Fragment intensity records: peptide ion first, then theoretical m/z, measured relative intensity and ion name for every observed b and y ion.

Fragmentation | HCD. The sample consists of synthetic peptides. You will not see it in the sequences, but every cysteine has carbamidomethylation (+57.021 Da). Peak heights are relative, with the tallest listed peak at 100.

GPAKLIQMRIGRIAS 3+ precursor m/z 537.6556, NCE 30
106.0499 19 y1
155.0815 25 b2
177.0870 2 y2
226.1186 15 b3
354.2136 5 b4
452.2633 3 y8(2+)
467.2976 8 b5
503.2936 4 y5
516.2925 10 y9(2+)
572.8346 44 y10(2+)
580.3817 3 b6
616.3777 4 y6
629.3766 100 y11(2+)
693.4241 65 y12(2+)
728.9427 77 y13(2+)

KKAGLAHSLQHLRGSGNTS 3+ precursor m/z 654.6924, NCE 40
106.0499 14 y1
129.1022 100 b2(2+)
207.0975 7 y2
257.1972 8 b2
569.3770 4 b6
585.3047 5 y11(2+)
678.3165 5 y7
697.3502 11 y13(2+)
732.8688 5 y14(2+)
791.4006 10 y8
853.4401 18 y17(2+)
878.4899 14 b17(2+)
917.4875 10 y18(2+)
928.4595 22 y9
1056.5181 11 y10
1169.6022 8 y11
1256.6342 8 y12

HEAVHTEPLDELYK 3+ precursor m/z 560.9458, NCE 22
147.1128 8 y1
267.1088 5 b2
287.6403 17 b5(2+)
310.1761 5 y2
338.1641 22 b6(2+)
402.6854 100 b7(2+)
423.2602 4 y3
437.2143 5 b4
439.2369 35 y7(2+)
451.2118 3 b8(2+)
507.7538 3 b9(2+)
554.2820 10 y9(2+)
565.2673 14 b10(2+)
574.2732 13 b5
622.8115 4 y10(2+)
629.7886 19 b11(2+)
667.3297 2 y5
672.3457 4 y11(2+)
675.3209 17 b6
686.3306 20 b12(2+)
707.8643 8 y12(2+)
767.8622 6 b13(2+)
772.3856 18 y13(2+)
780.4138 2 y6
804.3635 9 b7
877.4666 63 y7
1006.5092 7 y8
1107.5569 8 y9

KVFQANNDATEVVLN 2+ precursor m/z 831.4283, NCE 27
133.0608 24 y1
228.1707 3 b2
246.1448 65 y2
345.2133 14 y3
375.2391 4 b3
444.2816 3 y4
459.2274 4 b8(2+)
494.7460 6 b9(2+)
503.2976 9 b4
545.2698 17 b10(2+)
574.3348 8 b5
609.7911 100 b11(2+)
659.3253 97 b12(2+)
674.3719 2 y6
688.3777 4 b6
708.8595 22 b13(2+)
765.4016 4 b14(2+)
802.4206 3 b7
917.4476 6 b8
988.4847 17 b9
1089.5323 11 b10
1218.5750 44 b11
1317.6433 35 b12
1416.7118 25 b13

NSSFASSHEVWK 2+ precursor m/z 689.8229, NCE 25
147.1128 30 y1
202.0822 70 b2
289.1143 21 b3
333.1921 57 y2
432.2605 16 y3
436.1827 10 b4
472.2352 6 y8(2+)
507.2198 15 b5
545.7695 29 y9(2+)
561.3031 19 y4
589.2855 83 y10(2+)
594.2518 3 b6
616.7702 3 b11(2+)
632.8015 48 y11(2+)
698.3621 17 y5
785.3940 35 y6
818.3428 7 b8
872.4261 77 y7
943.4632 100 y8
947.3854 17 b9
1046.4537 47 b10
1090.5316 68 y9
1177.5636 46 y10
1232.5331 22 b11
1264.5957 2 y11

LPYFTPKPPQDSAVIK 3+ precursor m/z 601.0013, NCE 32
147.1128 100 y1
211.1441 33 b2
260.1969 35 y2
429.2400 17 y8(2+)
477.7664 82 y9(2+)
517.3344 12 y5
541.8138 9 y10(2+)
590.3402 43 y11(2+)
640.8641 33 y12(2+)
714.3983 33 y13(2+)
719.3763 24 b6
721.8694 15 b13(2+)
795.9299 51 y14(2+)
844.4564 17 y15(2+)
857.4727 21 y8
954.5255 68 y9
1179.6732 11 y11

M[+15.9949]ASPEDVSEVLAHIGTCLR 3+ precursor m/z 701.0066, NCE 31
175.1190 13 y1
219.0798 100 b2
306.1118 26 b3
428.7265 8 y7(2+)
520.7871 3 y9(2+)
570.3214 9 y10(2+)
606.3028 45 y5
678.3586 18 y12(2+)
719.3868 24 y6
727.8928 11 y13(2+)
785.4063 15 y14(2+)
849.9276 12 y15(2+)
856.4458 42 y7
898.4540 73 y16(2+)
927.4829 32 y8
941.9700 24 y17(2+)
977.4886 4 y18(2+)
1040.5670 28 y9
1139.6354 13 y10
1355.7100 15 y12

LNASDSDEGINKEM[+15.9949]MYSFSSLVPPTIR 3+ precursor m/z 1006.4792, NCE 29
175.1190 6 y1
228.1343 18 b2
288.2030 2 y2
292.1818 7 y5(2+)
299.1714 6 b3
486.3035 5 y4
501.2303 3 b5
583.3562 100 y5
682.4246 23 y6
795.5087 7 y7
826.3505 2 b15(2+)
882.5407 11 y8
969.5728 22 y9
1093.5529 2 y19(2+)
1116.6411 11 y10
1203.6732 7 y11
1366.7366 4 y12

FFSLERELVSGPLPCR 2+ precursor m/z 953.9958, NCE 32
175.1190 59 y1
295.1441 26 b2
335.1496 5 y2
382.1761 22 b3
432.2024 53 y3
495.2602 5 b4
624.3028 13 b5
642.3392 100 y5
642.3481 100 y11(2+)
699.3607 39 y6
706.8694 7 y12(2+)
763.4114 14 y13(2+)
780.4039 12 b6
786.3927 65 y7
806.9274 10 y14(2+)
880.4616 4 y15(2+)
885.4611 39 y8
909.4465 16 b7
998.5452 40 y9
1022.5306 10 b8
1121.5990 21 b9
1127.5878 35 y10
1208.6310 11 b10
1265.6525 19 b11
1362.7052 3 b12
1475.7893 50 b13
1732.8727 6 b15

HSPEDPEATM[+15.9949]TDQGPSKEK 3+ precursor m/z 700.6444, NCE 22
147.1128 2 y1
225.0982 57 b2
226.1004 3 b4(2+)
387.2112 21 y7(2+)
566.2205 15 b5
568.7662 2 y10(2+)
588.3351 2 y5
619.2901 4 y11(2+)
645.3566 3 y6
654.8087 4 y12(2+)
767.8563 31 y14(2+)
773.4152 5 y7
792.3159 5 b7
863.3530 4 b8
888.4421 2 y8
938.4175 100 y17(2+)
964.4007 3 b9
977.4102 2 b18(2+)
981.9335 23 y18(2+)
989.4898 4 y9
1136.5253 2 y10
1327.5107 8 b12